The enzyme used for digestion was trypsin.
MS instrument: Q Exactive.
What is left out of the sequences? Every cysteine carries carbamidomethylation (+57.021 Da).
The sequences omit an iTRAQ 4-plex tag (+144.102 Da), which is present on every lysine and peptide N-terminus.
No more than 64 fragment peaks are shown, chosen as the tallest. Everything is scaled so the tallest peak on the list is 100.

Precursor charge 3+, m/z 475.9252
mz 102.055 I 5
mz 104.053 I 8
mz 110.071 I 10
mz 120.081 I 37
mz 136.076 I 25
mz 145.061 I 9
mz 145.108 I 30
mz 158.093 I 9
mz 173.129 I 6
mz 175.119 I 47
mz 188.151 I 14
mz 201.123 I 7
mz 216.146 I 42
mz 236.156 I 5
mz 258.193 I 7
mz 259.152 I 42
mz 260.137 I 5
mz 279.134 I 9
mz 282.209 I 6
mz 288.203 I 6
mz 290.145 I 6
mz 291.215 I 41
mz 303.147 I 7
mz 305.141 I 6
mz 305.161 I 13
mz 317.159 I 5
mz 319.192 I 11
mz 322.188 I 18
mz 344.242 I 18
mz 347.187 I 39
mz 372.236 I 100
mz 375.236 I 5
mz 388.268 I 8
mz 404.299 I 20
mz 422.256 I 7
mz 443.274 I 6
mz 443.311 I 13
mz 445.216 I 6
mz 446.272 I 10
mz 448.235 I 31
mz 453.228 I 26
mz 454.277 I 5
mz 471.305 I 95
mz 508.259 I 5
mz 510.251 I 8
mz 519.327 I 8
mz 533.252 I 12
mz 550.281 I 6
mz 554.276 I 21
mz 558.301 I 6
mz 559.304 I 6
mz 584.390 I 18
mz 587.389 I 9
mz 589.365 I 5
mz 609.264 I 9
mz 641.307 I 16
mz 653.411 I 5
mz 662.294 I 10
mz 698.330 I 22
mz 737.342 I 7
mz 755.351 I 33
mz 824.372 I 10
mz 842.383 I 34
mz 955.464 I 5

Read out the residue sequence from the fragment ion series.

Precursor neutral mass is 1424.754 Da (m/z 475.9252, charge state 3+).

Here is the y series, read from the C-terminus and starting from water plus a proton (19.018):
y1 175.119: +156.101 = R
y2 322.188: +147.069 = F
y3 453.228: +131.040 = M
y4 554.276: +101.048 = T
y5 641.307: +87.031 = S
y6 698.330: +57.023 = G
y7 755.351: +57.021 = G
y8 842.383: +87.032 = S
y9 955.464: +113.081 = L/I
Final y -> MH+: 470.30 = a gap that this step does not resolve

Here is the b series, read from the N-terminus and starting from a proton (1.007):
b1 259.152: +258.145 = N with the terminal +144.10
b2 372.236: +113.084 = L/I
b3 471.305: +99.069 = V
b4 584.390: +113.085 = L/I

NIVLSGGSTMFR, calculated mass 1424.757 Da, is the peptide that was matched. The mass differences alone cannot distinguish L from I.

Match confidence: almost certain
Assigned peaks: 104.053: immonium M, 120.081: immonium F, 145.061: internal SG, 145.108: cleaved tag, 158.093: y1-NH3, 173.129: internal LS-CO, 175.119: y1, 201.123: internal LS, 259.152: b1, 305.161: y2-NH3, 322.188: y2, 344.242: a2, 372.236: b2, 443.311: a3, 453.228: y3, 454.277: b3-NH3, 471.305: b3, 554.276: y4, 584.390: b4, 641.307: y5, 653.411: b5-H2O, 698.330: y6, 737.342: y7-H2O, 755.351: y7, 824.372: y8-H2O, 842.383: y8, 955.464: y9